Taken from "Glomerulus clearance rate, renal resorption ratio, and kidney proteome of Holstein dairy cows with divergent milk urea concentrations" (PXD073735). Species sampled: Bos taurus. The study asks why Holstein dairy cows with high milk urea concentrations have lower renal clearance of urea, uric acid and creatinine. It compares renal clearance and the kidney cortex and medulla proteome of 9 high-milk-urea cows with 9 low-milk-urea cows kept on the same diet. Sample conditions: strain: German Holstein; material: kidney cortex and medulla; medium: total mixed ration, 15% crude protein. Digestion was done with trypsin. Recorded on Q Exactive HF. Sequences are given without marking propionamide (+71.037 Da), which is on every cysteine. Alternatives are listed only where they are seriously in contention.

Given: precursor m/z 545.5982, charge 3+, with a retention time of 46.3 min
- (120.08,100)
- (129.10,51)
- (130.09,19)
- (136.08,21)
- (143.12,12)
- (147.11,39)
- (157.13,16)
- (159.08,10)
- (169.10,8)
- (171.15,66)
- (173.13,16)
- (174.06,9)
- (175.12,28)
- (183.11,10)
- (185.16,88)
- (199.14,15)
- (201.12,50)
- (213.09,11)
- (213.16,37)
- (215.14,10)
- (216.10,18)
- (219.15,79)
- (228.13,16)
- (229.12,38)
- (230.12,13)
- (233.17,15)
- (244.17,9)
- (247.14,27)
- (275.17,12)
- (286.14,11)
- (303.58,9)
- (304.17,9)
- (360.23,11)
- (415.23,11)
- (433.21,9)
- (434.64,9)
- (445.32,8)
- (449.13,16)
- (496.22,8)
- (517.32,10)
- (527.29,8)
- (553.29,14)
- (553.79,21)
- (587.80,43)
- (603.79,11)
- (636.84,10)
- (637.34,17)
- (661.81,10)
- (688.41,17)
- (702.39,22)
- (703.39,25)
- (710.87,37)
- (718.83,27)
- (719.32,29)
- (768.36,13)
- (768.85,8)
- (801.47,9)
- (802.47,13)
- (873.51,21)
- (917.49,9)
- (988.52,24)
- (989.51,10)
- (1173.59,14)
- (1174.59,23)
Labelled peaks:
| m/z | ion |
|---|---|
| 147.11 | y1+ |
| 445.32 | y4+ |
| 688.41 | y6+ |
| 917.49 | y8+ |
| 988.52 | y9+ |
| 603.79 | y10++ |
| 718.83 | y12++ |
| 768.36 | y13++ |
| 199.14 | b2+ |
| 129.10 | y1-H2O+ |
| 130.09 | y1-NH3+ |
| 171.15 | a2+ |
| 719.32 | y12++ M+1 |
Possible peptides:
* VVDDW[+31.9898]ANDGWGLKK, probability 0.65
Observed mass: 1633.773 Da